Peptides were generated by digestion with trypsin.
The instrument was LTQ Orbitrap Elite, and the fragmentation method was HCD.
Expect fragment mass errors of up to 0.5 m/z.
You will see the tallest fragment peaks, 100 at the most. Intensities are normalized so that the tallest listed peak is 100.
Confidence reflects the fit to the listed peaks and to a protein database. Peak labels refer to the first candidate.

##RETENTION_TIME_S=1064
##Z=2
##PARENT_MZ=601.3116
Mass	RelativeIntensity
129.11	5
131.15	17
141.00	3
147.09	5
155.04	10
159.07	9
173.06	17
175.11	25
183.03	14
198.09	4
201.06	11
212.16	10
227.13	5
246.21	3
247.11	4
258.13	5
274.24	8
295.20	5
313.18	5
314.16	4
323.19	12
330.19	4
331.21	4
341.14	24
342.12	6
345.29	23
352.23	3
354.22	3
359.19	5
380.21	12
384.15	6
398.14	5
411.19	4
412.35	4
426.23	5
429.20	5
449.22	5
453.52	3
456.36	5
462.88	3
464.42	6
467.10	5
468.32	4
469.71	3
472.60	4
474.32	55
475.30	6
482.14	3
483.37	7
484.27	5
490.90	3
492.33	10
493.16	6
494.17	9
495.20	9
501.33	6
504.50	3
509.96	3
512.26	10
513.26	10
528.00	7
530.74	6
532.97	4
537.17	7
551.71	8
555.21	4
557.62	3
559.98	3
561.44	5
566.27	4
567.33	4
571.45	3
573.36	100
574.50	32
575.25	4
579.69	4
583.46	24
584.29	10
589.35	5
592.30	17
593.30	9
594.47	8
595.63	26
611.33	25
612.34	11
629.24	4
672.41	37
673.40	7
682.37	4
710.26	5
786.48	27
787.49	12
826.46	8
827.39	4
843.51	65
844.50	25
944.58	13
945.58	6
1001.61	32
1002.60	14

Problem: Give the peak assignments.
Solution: [(573.36, "y5"), (843.51, "y8"), (474.32, "y4"), (672.41, "y6"), (1001.61, "y10"), (574.50, "y5 M+1"), (786.48, "y7"), (611.33, "b7-H2O"), (175.11, "y1"), (844.50, "y8 M+1"), (341.14, "b4-H2O"), (345.29, "y3"), (592.30, "p-H2O^2+"), (173.06, "a2"), (1002.60, "y10 M+1"), (183.03, "b2-H2O"), (944.58, "y9"), (787.49, "y7 M+1"), (201.06, "b2"), (513.26, "b6-NH3"), (512.26, "b6-H2O"), (274.24, "y2"), (826.46, "y8-NH3"), (673.40, "y6 M+1"), (475.30, "y4 M+1"), (945.58, "y9 M+1"), (398.14, "b5-H2O"), (258.13, "b3"), (359.19, "b4"), (331.21, "a4"), (629.24, "b7"), (827.39, "y8-NH3 M+1")]

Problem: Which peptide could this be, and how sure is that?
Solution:
1. EAGTGNVVEAVR, confident